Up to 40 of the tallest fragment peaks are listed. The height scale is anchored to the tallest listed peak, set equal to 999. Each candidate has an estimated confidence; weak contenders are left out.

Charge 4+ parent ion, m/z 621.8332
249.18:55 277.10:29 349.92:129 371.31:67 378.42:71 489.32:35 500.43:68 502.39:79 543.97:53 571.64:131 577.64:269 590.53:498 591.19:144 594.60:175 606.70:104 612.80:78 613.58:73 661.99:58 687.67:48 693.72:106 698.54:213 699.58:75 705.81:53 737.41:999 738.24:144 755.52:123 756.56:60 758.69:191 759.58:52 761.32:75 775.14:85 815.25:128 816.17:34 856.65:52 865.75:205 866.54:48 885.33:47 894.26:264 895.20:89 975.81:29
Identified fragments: no assignments
Leading candidate: no reliable match

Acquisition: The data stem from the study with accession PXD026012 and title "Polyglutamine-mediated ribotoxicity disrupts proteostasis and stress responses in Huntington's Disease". Organisms in this study: Homo sapiens and Mus musculus. Experimental condition: method: CID, ion trap MS/MS peak list (MaxQuant). The peptides come from proteins digested with trypsin. MS2 resolution: low (0.5 m/z tolerance).